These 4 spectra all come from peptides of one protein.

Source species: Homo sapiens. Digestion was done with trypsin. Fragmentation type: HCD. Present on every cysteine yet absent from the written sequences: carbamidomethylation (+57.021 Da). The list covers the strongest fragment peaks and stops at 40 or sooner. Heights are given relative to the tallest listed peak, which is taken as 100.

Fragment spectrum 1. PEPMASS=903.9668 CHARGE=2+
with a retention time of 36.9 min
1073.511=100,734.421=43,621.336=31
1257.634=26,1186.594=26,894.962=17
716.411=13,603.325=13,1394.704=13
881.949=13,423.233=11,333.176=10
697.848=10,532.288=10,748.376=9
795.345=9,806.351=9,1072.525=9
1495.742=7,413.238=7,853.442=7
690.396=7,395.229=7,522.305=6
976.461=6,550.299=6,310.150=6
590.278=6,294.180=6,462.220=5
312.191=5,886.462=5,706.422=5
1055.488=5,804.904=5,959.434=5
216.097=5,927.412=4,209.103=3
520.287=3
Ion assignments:
333.176 → y_3
462.220 → y_4
590.278 → y_5
806.351 → y_7
976.461 → y_9
1073.511 → y_10
1186.594 → y_11
1257.634 → y_12
1394.704 → y_13
697.848 → y_13^2+
1495.742 → y_14
748.376 → y_14^2+
853.442 → y_16^2+
312.191 → b_3
413.238 → b_4
550.299 → b_5
621.336 → b_6
734.421 → b_7
959.434 → y_9-NH3
294.180 → b_3-H2O
395.229 → b_4-H2O
532.288 → b_5-H2O
603.325 → b_6-H2O
716.411 → b_7-H2O
522.305 → a_5
706.422 → a_7
894.962 → p-H2O^2+
209.103 → HA internal
310.150 → THA internal
423.233 → LTHA internal
520.287 → PLTHA internal
Proposed peptide: TPLTHALPGLSEQEGQ[Deamidated]K
Est. probability: 0.99
Other possibilities: none in contention

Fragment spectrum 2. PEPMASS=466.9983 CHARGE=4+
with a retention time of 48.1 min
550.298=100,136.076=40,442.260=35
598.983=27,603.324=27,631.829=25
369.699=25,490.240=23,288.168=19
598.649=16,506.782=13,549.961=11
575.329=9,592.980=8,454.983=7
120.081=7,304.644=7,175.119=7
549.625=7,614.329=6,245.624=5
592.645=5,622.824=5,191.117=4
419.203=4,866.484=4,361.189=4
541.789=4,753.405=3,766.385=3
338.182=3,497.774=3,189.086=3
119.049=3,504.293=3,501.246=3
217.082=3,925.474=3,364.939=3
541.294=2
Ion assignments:
175.119 → y_1
338.182 → y_2
501.246 → y_3
614.329 → y_4
442.260 → y_6^2+
506.782 → y_7^2+
550.298 → y_8^2+
631.829 → y_9^2+
549.625 → y_12^3+
598.649 → y_13^3+
490.240 → b_4
245.624 → b_4^2+
603.324 → b_5
766.385 → b_6
753.405 → y_5-NH3
866.484 → y_6-NH3
497.774 → y_7-H2O^2+
541.294 → y_8-H2O^2+
541.789 → y_8-NH3^2+
622.824 → y_9-H2O^2+
191.117 → a_2
575.329 → a_5
189.086 → SE-CO internal
217.082 → SE internal
419.203 → FRD internal
120.081 → imm. F
136.076 → imm. Y
549.961 → y_12^3+ isotope
598.983 → y_13^3+ isotope
Proposed peptide: AFRDLYSELRLYYR
Est. probability: 0.99
Other possibilities: none in contention

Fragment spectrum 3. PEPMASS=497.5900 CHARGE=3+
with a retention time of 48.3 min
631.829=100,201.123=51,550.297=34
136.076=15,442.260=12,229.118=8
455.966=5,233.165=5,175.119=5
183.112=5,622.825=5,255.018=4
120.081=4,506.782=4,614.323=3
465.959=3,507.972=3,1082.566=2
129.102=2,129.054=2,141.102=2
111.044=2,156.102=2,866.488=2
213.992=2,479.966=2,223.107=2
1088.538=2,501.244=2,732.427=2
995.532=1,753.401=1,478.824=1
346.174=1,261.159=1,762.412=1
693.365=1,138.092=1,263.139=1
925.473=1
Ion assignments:
175.119 → y_1
501.244 → y_3
614.323 → y_4
442.260 → y_6^2+
506.782 → y_7^2+
550.297 → y_8^2+
631.829 → y_9^2+
229.118 → b_2
753.401 → y_5-NH3
866.488 → y_6-NH3
995.532 → y_7-NH3
1082.566 → y_8-NH3
622.825 → y_9-H2O^2+
201.123 → a_2
136.076 → imm. Y
Proposed peptide: DLYSELRLYYR
Est. probability: 0.90
Other possibilities: none in contention

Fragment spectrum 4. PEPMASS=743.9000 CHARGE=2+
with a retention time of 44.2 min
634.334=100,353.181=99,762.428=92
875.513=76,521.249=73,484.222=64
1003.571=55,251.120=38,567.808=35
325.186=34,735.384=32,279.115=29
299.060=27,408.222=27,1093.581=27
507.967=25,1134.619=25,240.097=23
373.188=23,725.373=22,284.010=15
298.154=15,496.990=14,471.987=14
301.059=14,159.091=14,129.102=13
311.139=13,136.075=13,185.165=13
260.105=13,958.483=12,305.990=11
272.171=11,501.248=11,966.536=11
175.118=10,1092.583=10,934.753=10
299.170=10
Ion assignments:
175.118 → y_1
521.249 → y_4
634.334 → y_5
762.428 → y_6
875.513 → y_7
1003.571 → y_8
1134.619 → y_9
567.808 → y_9^2+
240.097 → b_2
353.181 → b_3
484.222 → b_4
725.373 → b_6
966.536 → b_8
325.186 → a_3
735.384 → p-NH3^2+
260.105 → MQ internal
373.188 → QIM internal
501.248 → QIMQ internal
Proposed peptide: [Gln->pyro-Glu]-QQIMQLKIMTNR
Est. probability: 0.99
Other possibilities: none in contention

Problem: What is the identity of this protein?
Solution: Glypican-1 (GPC1, P35052).

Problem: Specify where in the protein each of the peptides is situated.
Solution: AFRDLYSELRLYYR (140-153), DLYSELRLYYR (143-153), QQIMQLKIMTNR (455-466), TPLTHALPGLSEQEGQK (512-528).

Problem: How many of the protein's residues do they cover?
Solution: 43 of the 558 residues, or 8%.